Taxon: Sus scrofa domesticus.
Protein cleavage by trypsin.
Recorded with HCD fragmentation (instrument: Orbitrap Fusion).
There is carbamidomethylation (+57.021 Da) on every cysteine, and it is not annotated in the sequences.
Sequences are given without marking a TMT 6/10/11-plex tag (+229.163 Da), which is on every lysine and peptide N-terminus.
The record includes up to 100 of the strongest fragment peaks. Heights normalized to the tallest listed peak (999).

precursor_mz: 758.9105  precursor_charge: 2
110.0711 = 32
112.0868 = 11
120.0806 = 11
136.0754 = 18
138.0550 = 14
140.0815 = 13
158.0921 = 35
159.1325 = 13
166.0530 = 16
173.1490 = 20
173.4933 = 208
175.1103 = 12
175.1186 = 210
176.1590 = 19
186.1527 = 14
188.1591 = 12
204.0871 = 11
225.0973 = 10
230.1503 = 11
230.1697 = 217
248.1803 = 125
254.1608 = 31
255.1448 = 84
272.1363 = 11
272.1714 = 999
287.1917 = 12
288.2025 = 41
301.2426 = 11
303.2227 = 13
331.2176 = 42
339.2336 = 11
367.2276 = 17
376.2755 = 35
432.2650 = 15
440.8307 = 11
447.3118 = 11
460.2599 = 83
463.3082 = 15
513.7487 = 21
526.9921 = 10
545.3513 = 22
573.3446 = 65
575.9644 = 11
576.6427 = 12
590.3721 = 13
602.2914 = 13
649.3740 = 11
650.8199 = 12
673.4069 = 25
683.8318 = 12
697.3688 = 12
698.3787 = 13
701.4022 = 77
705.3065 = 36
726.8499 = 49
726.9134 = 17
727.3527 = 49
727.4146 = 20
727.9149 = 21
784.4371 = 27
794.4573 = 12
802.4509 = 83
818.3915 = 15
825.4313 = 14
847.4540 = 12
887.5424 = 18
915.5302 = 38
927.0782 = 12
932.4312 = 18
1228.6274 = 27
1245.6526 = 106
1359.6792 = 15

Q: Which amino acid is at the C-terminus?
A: R, that is, arginine.

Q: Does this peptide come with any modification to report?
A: The answer is no.

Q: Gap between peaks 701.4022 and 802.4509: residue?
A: Peak-to-peak difference 101.0487; matches threonine (T), residue mass 101.0477.

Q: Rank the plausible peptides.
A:
  TELQTITNDPR (0.99)

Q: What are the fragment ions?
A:
mz,ion
112.0868,Imm-R-NH3
158.0921,y1-NH3
175.1186,y1
230.1697,intact tag
254.1608,y2-H2O
255.1448,y2-NH3
272.1714,y2
303.2227,a1
331.2176,b1
432.2650,a2
460.2599,b2
545.3513,a3
573.3446,b3
602.2914,y5
673.4069,a4
697.3688,y6-H2O
701.4022,b4
784.4371,b5-H2O
802.4509,b5
887.5424,a6
915.5302,b6
1228.6274,b9-NH3
1245.6526,b9

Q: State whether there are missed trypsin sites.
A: No missed sites.

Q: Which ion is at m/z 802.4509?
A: Peak m/z 802.4509 -> b5: the first 5 residues (TELQT), charge 1+.

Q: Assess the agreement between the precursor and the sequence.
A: From the calculated m/z, 758.9121, an error of -2.1 ppm follows.

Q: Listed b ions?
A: b1, b2, b3, b4, b5, b6 and b9.